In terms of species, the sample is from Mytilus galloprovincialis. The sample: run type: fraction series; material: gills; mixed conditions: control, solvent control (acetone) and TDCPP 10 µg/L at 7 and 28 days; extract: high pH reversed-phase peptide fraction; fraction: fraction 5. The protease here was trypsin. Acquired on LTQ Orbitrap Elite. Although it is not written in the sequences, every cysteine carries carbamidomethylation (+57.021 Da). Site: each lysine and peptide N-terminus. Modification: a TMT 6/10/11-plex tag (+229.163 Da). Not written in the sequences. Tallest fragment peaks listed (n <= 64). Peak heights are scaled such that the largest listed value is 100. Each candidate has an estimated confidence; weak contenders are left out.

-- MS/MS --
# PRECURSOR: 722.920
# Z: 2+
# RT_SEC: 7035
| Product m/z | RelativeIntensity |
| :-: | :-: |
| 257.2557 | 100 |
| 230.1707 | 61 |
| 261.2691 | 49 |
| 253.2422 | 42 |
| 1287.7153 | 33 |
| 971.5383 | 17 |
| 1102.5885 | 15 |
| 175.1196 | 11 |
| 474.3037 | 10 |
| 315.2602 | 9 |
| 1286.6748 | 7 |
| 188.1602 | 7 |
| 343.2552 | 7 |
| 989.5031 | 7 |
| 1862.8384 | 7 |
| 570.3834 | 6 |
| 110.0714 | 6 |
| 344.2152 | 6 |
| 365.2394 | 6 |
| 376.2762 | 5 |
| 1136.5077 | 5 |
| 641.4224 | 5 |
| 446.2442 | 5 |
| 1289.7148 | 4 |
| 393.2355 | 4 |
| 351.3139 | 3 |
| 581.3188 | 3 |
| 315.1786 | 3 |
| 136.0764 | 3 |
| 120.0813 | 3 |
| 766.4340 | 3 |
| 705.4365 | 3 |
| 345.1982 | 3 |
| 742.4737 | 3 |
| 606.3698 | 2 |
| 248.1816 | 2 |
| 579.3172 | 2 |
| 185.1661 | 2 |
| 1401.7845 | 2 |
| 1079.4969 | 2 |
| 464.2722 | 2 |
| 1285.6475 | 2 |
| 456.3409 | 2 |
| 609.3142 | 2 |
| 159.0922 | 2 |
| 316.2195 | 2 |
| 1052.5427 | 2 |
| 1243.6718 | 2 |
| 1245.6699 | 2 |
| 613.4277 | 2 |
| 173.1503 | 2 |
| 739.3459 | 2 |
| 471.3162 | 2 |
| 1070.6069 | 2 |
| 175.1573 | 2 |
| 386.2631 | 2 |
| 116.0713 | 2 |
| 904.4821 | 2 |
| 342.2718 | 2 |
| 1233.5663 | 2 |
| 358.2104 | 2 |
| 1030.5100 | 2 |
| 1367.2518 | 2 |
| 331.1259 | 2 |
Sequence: ILNATNDVISR - secure, 99%
Mods: only the fixed ones | Formula: C59[13C]4H110N17[15N]O20 | Monoisotopic mass: 1443.8248 Da | Matched intensity: 30% | Cleavages seen: 8 of 10 | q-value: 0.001 | Observed mass: 1443.825 Da
Labelled peaks: y_1 at 175.1196, y_4 at 474.3037, y_9 at 989.5031, y_10 at 1102.5885, b_1 at 343.2552, b_2 at 456.3409, b_3 at 570.3834, b_4 at 641.4224, b_5 at 742.4737, b_7 at 971.5383, b_8 at 1070.6069, y_3-NH3 at 358.2104, a_1 at 315.2602, a_4 at 613.4277, tag ion at 230.1707